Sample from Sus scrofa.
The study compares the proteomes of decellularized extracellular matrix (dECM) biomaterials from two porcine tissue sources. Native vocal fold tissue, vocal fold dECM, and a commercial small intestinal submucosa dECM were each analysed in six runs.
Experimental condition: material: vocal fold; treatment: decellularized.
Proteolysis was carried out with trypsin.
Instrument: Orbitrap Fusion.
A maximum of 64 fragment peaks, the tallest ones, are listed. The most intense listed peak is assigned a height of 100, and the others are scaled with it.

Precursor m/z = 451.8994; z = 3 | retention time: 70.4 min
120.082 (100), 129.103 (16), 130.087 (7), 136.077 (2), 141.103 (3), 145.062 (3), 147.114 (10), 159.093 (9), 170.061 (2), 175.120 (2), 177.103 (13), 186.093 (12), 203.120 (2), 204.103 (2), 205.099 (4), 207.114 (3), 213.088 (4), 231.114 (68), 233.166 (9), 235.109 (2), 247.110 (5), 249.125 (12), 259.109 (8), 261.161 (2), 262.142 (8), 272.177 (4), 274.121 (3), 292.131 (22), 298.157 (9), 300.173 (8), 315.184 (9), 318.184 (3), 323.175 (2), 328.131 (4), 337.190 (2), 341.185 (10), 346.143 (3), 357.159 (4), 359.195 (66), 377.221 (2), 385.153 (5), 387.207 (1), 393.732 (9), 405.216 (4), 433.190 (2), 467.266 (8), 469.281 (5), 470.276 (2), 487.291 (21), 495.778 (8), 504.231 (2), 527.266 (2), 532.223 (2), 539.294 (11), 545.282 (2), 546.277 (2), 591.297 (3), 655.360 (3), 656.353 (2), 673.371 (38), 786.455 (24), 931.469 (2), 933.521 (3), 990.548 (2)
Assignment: EFSGFLWKPDK
ID confidence: confident
Modifications: none
Formula: C66H92N14O17
Error: -0.1 ppm
Neutral mass: 1352.676 Da
Stretches of unproven order: E1-F2
Ions assigned:
120.08 F immonium
129.10 y1-H2O
130.09 y1-NH3
145.06 int SG
147.11 y1
159.09 W immonium
177.10 int GF-CO
205.10 int GF
207.11 int FS-CO
213.09 int PD
233.17 int FL-CO
235.11 int FS
249.13 a2
259.11 b2-H2O
261.16 int FL
262.14 y2
272.18 int LW-CO
274.12 int FSG-H2O
292.13 int FSG
300.17 int LW
315.18 int WK
318.18 int GFL
337.19 y5 2+
341.19 y3-H2O
346.14 b3-H2O
359.20 y3
393.73 y6 2+
405.22 int SGFL
467.27 y7 2+
469.28 y4-H2O
487.29 y4
495.78 y8 2+
527.27 int WKPD
539.29 y9 2+
655.36 y5-H2O
673.37 y5
786.46 y6
933.52 y7
990.55 y8